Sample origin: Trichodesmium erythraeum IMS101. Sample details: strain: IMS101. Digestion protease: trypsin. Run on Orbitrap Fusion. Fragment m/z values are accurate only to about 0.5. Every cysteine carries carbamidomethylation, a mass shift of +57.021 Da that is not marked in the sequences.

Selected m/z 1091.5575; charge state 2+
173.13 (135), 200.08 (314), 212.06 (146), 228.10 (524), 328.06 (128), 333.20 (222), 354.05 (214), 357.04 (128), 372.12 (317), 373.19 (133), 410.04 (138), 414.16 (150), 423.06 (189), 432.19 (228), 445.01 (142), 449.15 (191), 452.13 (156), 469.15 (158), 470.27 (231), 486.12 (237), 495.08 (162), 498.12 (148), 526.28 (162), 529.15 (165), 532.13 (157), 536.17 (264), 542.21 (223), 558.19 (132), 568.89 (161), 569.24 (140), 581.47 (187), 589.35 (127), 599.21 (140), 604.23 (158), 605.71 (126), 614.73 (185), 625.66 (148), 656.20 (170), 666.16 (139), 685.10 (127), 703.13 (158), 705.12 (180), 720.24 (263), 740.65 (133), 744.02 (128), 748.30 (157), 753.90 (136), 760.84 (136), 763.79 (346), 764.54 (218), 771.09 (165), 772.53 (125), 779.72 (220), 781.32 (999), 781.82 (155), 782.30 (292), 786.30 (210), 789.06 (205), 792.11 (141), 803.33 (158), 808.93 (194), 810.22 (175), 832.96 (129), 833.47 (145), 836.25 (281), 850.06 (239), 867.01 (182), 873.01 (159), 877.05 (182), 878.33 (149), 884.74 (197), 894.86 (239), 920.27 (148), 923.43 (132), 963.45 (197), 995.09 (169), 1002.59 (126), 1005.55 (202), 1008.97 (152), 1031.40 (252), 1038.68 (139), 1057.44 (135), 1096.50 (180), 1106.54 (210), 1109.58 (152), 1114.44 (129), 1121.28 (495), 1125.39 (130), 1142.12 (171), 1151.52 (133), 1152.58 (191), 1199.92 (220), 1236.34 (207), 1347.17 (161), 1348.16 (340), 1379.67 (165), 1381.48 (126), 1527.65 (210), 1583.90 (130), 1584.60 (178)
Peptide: NLEELGFIDEQIPDHVSVK, 99%
Mods: none | Calculated monoisotopic mass: 2181.0954 Da | Share of listed intensity explained: 24% | Bond coverage: 11 of 18 | Organism: Trichodesmium erythraeum
Identified fragments:
a2: 200.08
b2: 228.10
y3: 333.20
b3: 357.04
y4-H2O: 414.16
y4: 432.19
b4-NH3: 469.15
b4: 486.12
y5: 569.24
b5: 599.21
b6: 656.20
y13++: 763.79
y7: 781.32
b7-NH3: 786.30
b7: 803.33
b9: 1031.40
y10: 1151.52
y12: 1379.67